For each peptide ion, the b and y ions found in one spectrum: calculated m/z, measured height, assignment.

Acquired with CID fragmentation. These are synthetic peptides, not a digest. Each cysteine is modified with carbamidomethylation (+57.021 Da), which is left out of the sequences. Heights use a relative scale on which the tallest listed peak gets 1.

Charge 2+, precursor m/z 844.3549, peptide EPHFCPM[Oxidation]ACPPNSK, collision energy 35
Mz 445.2405 Int 0.010 = y4
Mz 493.6966 Int 0.020 = b8^2+
Mz 511.2299 Int 0.010 = b4
Mz 542.2933 Int 0.130 = y5
Mz 662.7778 Int 0.010 = y11^2+
Mz 671.2606 Int 0.020 = b5
Mz 702.3239 Int 0.020 = y6
Mz 731.3073 Int 1.000 = y12^2+
Mz 773.3610 Int 0.010 = y7
Mz 779.8336 Int 0.400 = y13^2+
Mz 920.3964 Int 0.020 = y8
Mz 1017.4492 Int 0.100 = y9
Mz 1146.4165 Int 0.040 = b9
Mz 1177.4799 Int 0.080 = y10
Mz 1324.5482 Int 0.030 = y11

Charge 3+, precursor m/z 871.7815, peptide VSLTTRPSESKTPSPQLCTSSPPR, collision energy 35
Mz 272.1717 Int 0.010 = y2
Mz 369.2245 Int 0.194 = y3
Mz 401.2395 Int 0.041 = b4
Mz 456.2565 Int 0.092 = y4
Mz 459.2291 Int 0.010 = y8^2+
Mz 486.2614 Int 0.041 = b9^2+
Mz 502.2871 Int 0.020 = b5
Mz 523.2584 Int 0.051 = y9^2+
Mz 529.7775 Int 0.031 = b10^2+
Mz 543.2885 Int 0.143 = y5
Mz 571.7848 Int 0.775 = y10^2+
Mz 593.8250 Int 0.184 = b11^2+
Mz 615.3008 Int 0.112 = y11^2+
Mz 644.3362 Int 1.000 = y6
Mz 658.3882 Int 0.235 = b6
Mz 663.8271 Int 0.235 = y12^2+
Mz 692.8752 Int 0.051 = b13^2+
Mz 714.3510 Int 0.347 = y13^2+
Mz 736.3912 Int 0.153 = b14^2+
Mz 755.4410 Int 0.051 = b7
Mz 778.3985 Int 0.092 = y14^2+
Mz 784.9175 Int 0.296 = b15^2+
Mz 804.3669 Int 0.408 = y7
Mz 821.9145 Int 0.296 = y15^2+
Mz 842.4730 Int 0.184 = b8
Mz 848.9468 Int 0.082 = b16^2+
Mz 886.4358 Int 0.020 = y16^2+
Mz 905.4889 Int 0.061 = b17^2+
Mz 917.4509 Int 0.337 = y8
Mz 971.5156 Int 0.306 = b9
Mz 978.4782 Int 0.112 = y18^2+
Mz 985.5042 Int 0.041 = b18^2+
Mz 1036.0281 Int 0.031 = b19^2+
Mz 1045.5095 Int 0.112 = y9
Mz 1056.5288 Int 0.082 = y19^2+
Mz 1058.5476 Int 0.163 = b10
Mz 1079.5441 Int 0.071 = b20^2+
Mz 1107.0526 Int 0.051 = y20^2+
Mz 1123.0601 Int 0.071 = b21^2+
Mz 1142.5623 Int 0.521 = y10
Mz 1157.5764 Int 0.071 = y21^2+
Mz 1171.5864 Int 0.061 = b22^2+
Mz 1186.6426 Int 0.602 = b11
Mz 1229.5942 Int 0.163 = y11
Mz 1257.6345 Int 0.082 = y23^2+
Mz 1287.6903 Int 0.377 = b12
Mz 1326.6471 Int 0.633 = y12
Mz 1384.7430 Int 0.020 = b13
Mz 1427.6947 Int 0.071 = y13
Mz 1471.7751 Int 0.031 = b14
Mz 1568.8279 Int 0.010 = b15

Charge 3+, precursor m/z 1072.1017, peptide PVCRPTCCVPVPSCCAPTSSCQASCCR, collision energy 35
Mz 357.1591 Int 0.010 = b3
Mz 495.1802 Int 0.020 = y3
Mz 513.2602 Int 0.020 = b4
Mz 516.2146 Int 0.020 = b8^2+
Mz 565.7488 Int 0.050 = b9^2+
Mz 582.2123 Int 0.050 = y4
Mz 614.2752 Int 0.060 = b10^2+
Mz 653.2494 Int 0.040 = y5
Mz 657.2552 Int 0.100 = y11^2+
Mz 663.8094 Int 0.060 = b11^2+
Mz 711.3607 Int 0.010 = b6
Mz 712.3358 Int 0.020 = b12^2+
Mz 772.7891 Int 0.020 = y13^2+
Mz 781.3080 Int 0.040 = y6
Mz 835.8671 Int 0.020 = b14^2+
Mz 852.8044 Int 0.030 = y14^2+
Mz 871.3913 Int 0.020 = b7
Mz 915.8824 Int 0.010 = b15^2+
Mz 941.3386 Int 0.050 = y7
Mz 944.8468 Int 1.000 = y16^2+
Mz 951.4010 Int 0.140 = b16^2+
Mz 999.9274 Int 0.010 = b17^2+
Mz 1028.3706 Int 0.110 = y8
Mz 1031.4220 Int 0.030 = b8
Mz 1042.9073 Int 0.350 = y18^2+
Mz 1050.4513 Int 0.160 = b18^2+
Mz 1092.4417 Int 0.020 = y19^2+
Mz 1093.9673 Int 0.020 = b19^2+
Mz 1115.4027 Int 0.050 = y9
Mz 1130.4904 Int 0.260 = b9
Mz 1137.4833 Int 0.030 = b20^2+
Mz 1216.4503 Int 0.020 = y10
Mz 1217.4985 Int 0.030 = b21^2+
Mz 1281.5278 Int 0.010 = b22^2+
Mz 1313.5032 Int 0.220 = y11
Mz 1317.0464 Int 0.050 = b23^2+
Mz 1326.6116 Int 0.510 = b11
Mz 1351.5225 Int 0.030 = y23^2+
Mz 1360.5625 Int 0.010 = b24^2+
Mz 1384.5403 Int 0.050 = y12
Mz 1509.5884 Int 0.020 = y25^2+
Mz 1510.6963 Int 0.030 = b13
Mz 1544.5709 Int 0.020 = y13
Mz 1888.6863 Int 0.100 = y16
Mz 1901.7948 Int 0.020 = b16

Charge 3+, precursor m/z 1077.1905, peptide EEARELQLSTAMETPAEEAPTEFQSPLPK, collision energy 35
Mz 454.3024 Int 0.060 = y4
Mz 485.2536 Int 0.010 = b8^2+
Mz 486.2307 Int 0.020 = b4
Mz 528.7697 Int 0.010 = b9^2+
Mz 541.3344 Int 0.100 = y5
Mz 572.3058 Int 0.070 = y10^2+
Mz 579.2935 Int 0.020 = b10^2+
Mz 607.8244 Int 0.060 = y11^2+
Mz 614.8120 Int 0.030 = b11^2+
Mz 615.2733 Int 0.030 = b5
Mz 669.3930 Int 0.040 = y6
Mz 680.3323 Int 0.040 = b12^2+
Mz 728.3574 Int 0.060 = b6
Mz 736.8670 Int 0.020 = y13^2+
Mz 744.8536 Int 0.060 = b13^2+
Mz 772.3856 Int 0.020 = y14^2+
Mz 795.3774 Int 0.230 = b14^2+
Mz 816.4614 Int 0.180 = y7
Mz 820.9119 Int 0.440 = y15^2+
Mz 843.9038 Int 0.030 = b15^2+
Mz 856.4159 Int 0.120 = b7
Mz 871.4358 Int 0.240 = y16^2+
Mz 879.4224 Int 0.050 = b16^2+
Mz 935.9571 Int 0.090 = y17^2+
Mz 943.9437 Int 0.130 = b17^2+
Mz 945.5040 Int 0.090 = y8
Mz 969.5000 Int 0.200 = b8
Mz 1001.4774 Int 0.140 = y18^2+
Mz 1008.4650 Int 0.210 = b18^2+
Mz 1036.9958 Int 0.120 = y19^2+
Mz 1043.9835 Int 0.490 = b19^2+
Mz 1046.5516 Int 0.170 = y9
Mz 1056.5320 Int 0.180 = b9
Mz 1087.5198 Int 0.010 = y20^2+
Mz 1131.0358 Int 0.090 = y21^2+
Mz 1143.0337 Int 0.020 = b21^2+
Mz 1143.6045 Int 1.000 = y10
Mz 1157.5797 Int 0.100 = b10
Mz 1187.5778 Int 0.060 = y22^2+
Mz 1207.5551 Int 0.040 = b22^2+
Mz 1214.6416 Int 0.350 = y11
Mz 1228.6168 Int 0.180 = b11
Mz 1251.6071 Int 0.020 = y23^2+
Mz 1281.0892 Int 0.030 = b23^2+
Mz 1343.6842 Int 0.140 = y12
Mz 1345.1185 Int 0.200 = b24^2+
Mz 1359.6573 Int 0.080 = b12
Mz 1388.6345 Int 0.150 = b25^2+
Mz 1437.1609 Int 0.030 = b26^2+
Mz 1450.7209 Int 0.020 = y26^2+
Mz 1472.7268 Int 0.070 = y13
Mz 1486.2395 Int 0.030 = y27^2+
Mz 1488.6998 Int 0.130 = b13
Mz 1493.7030 Int 0.030 = b27^2+
Mz 1543.7639 Int 0.040 = y14
Mz 1589.7476 Int 0.200 = b14
Mz 1640.8167 Int 0.280 = y15
Mz 1741.8643 Int 0.040 = y16
Mz 1757.8374 Int 0.010 = b16
Mz 1870.9069 Int 0.010 = y17

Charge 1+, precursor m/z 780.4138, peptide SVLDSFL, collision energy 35
Mz 279.1703 Int 0.020 = y2
Mz 300.1918 Int 0.020 = b3
Mz 366.2024 Int 0.020 = y3
Mz 415.2187 Int 0.100 = b4
Mz 481.2293 Int 0.080 = y4
Mz 502.2508 Int 0.240 = b5
Mz 594.3134 Int 0.260 = y5
Mz 649.3192 Int 1.000 = b6